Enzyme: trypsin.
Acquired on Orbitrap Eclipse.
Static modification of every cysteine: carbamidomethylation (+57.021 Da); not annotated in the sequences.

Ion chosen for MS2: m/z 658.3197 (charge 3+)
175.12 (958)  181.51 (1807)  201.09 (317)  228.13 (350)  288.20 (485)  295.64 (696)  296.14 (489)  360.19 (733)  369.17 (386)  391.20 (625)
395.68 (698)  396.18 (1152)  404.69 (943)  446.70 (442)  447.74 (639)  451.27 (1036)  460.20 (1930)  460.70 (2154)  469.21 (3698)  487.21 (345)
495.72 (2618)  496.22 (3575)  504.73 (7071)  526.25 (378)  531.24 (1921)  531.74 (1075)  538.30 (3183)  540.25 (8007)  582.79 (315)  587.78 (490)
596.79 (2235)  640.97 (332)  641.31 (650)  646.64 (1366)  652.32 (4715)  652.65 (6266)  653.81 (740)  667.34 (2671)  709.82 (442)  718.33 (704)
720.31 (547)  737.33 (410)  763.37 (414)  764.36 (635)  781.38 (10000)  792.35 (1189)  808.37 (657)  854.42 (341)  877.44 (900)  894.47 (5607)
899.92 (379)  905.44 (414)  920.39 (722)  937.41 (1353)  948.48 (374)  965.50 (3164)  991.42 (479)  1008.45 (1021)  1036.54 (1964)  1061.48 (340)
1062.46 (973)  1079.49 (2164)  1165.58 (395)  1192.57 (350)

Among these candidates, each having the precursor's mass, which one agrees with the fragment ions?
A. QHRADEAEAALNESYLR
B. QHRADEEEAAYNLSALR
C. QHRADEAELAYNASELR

Answer: A

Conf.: 99%
Fragment ions:
- 175.12: y1
- 288.20: y2
- 451.27: y3
- 538.30: y4
- 667.34: y5
- 781.38: y6
- 391.20: y6²⁺
- 894.47: y7
- 447.74: y7²⁺
- 965.50: y8
- 1036.54: y9
- 1165.58: y10
- 854.42: y15²⁺
- 737.33: b6
- 369.17: b6²⁺
- 808.37: b7
- 404.69: b7²⁺
- 937.41: b8
- 469.21: b8²⁺
- 1008.45: b9
- 504.73: b9²⁺
- 1079.49: b10
- 540.25: b10²⁺
- 1192.57: b11
- 596.79: b11²⁺
- 653.81: b12²⁺
- 718.33: b13²⁺
- 899.92: b16²⁺
- 763.37: y6-H2O
- 764.36: y6-NH3
- 877.44: y7-NH3
- 948.48: y8-NH3
- 295.64: b5-H2O²⁺
- 296.14: b5-NH3²⁺
- 720.31: b6-NH3
- 395.68: b7-H2O²⁺
- 396.18: b7-NH3²⁺
- 920.39: b8-NH3
- 460.20: b8-H2O²⁺
- 460.70: b8-NH3²⁺
- 991.42: b9-NH3
- 495.72: b9-H2O²⁺
- 496.22: b9-NH3²⁺
- 1061.48: b10-H2O
- 1062.46: b10-NH3
- 531.24: b10-H2O²⁺
- 531.74: b10-NH3²⁺
- 587.78: b11-H2O²⁺
- 709.82: b13-NH3²⁺
- 652.32: precursor-H2O³⁺
- 652.65: precursor-NH3³⁺
- 201.09: EA internal
- 228.13: LN internal